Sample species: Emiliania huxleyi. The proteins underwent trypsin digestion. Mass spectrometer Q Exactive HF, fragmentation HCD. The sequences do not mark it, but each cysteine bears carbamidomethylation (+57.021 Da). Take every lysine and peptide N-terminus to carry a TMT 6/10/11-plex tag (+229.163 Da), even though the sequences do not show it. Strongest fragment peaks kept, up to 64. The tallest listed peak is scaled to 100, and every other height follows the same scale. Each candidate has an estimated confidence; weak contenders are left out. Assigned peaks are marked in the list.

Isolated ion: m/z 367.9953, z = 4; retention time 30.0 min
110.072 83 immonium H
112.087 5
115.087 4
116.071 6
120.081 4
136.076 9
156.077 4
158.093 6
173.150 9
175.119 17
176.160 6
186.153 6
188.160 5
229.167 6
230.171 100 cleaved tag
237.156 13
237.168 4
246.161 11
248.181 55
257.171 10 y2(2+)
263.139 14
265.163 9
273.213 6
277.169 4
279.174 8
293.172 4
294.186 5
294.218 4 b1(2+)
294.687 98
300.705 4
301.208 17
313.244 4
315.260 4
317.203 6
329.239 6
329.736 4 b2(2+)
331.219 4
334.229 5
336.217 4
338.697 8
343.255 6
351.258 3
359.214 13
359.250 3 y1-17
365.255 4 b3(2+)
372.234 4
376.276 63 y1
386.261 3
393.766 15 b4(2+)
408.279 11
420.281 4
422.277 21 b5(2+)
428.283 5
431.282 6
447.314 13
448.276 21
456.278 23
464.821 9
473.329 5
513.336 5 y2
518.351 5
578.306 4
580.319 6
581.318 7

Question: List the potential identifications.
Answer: KAAGGLHK, 0.99

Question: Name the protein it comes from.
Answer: Uncharacterized protein (EMIHUDRAFT_461104, R1E3D4), residues 594 to 601.

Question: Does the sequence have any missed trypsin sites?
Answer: No cut occurred after K1, so the count is 1.

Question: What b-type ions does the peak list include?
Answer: b1, b2, b3, b4 and b5.

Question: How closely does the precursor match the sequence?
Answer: Using the theoretical m/z of 367.9946, one obtains an error of +1.8 ppm.